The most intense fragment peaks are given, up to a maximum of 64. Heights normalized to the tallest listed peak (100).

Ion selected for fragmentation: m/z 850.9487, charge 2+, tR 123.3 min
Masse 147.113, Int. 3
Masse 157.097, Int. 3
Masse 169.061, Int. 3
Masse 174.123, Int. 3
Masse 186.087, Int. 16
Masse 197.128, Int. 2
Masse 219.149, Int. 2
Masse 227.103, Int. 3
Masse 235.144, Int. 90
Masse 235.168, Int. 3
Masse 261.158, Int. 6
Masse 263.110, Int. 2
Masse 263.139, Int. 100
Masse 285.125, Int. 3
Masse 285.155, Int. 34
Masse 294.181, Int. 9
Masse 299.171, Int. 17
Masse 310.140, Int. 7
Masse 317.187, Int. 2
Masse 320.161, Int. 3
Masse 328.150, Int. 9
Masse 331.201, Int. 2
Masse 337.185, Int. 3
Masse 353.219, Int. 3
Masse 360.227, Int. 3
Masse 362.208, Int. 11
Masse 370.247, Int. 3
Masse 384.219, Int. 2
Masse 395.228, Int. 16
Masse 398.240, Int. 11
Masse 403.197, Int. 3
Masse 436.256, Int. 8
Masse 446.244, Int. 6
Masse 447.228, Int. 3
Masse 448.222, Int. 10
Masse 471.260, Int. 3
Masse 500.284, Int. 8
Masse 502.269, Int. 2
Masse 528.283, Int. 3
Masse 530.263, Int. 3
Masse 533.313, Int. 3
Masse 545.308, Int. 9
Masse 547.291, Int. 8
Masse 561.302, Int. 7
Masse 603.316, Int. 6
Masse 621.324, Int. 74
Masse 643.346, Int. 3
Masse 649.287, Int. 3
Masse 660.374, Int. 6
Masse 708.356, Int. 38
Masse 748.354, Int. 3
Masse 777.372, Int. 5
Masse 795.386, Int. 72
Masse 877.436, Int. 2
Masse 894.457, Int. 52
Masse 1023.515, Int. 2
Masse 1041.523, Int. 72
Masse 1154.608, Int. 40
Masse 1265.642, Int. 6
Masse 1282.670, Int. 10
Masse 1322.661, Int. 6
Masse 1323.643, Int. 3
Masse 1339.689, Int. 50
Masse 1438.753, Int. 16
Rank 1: VYVGQLFVSSPETFK (confidence 0.99)
Formula: C81H121N17O23 | Share of listed intensity explained: 90% | Cleavages seen: 12 of 14 | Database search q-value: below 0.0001 | Taxon: Bdellovibrio bacteriovorus
Identified fragments: 147.113 [y1]; 294.181 [y2]; 395.228 [y3]; 621.324 [y5]; 708.356 [y6]; 795.386 [y7]; 894.457 [y8]; 1041.523 [y9]; 1154.608 [y10]; 1282.670 [y11]; 1339.689 [y12]; 1438.753 [y13]; 263.139 [b2]; 362.208 [b3]; 547.291 [b5]; 660.374 [b6]; 603.316 [y5-H2O]; 777.372 [y7-H2O]; 877.436 [y8-NH3]; 1023.515 [y9-H2O]; 1265.642 [y11-NH3]; 1322.661 [y12-NH3]; 530.263 [b5-NH3]; 643.346 [b6-NH3]; 235.144 [a2]; 157.097 [VG internal]; 186.087 [GQ internal]; 227.103 [PE internal]; 261.158 [LF internal]; 285.155 [VGQ internal]; 299.171 [GQL internal]; 310.140 [PET-H2O internal]; 320.161 [YVG internal]; 328.150 [PET internal]; 360.227 [LFV internal]; 398.240 [VGQL internal]; 448.222 [YVGQ internal]

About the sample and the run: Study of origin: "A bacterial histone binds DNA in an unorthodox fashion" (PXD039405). The sample: organism: Bdellovibrio bacteriovorus; material: cells; extract: whole cell extract; method: Q Exactive, HCD, 120 min gradient. Proteins were digested with trypsin. Fragmented using HCD.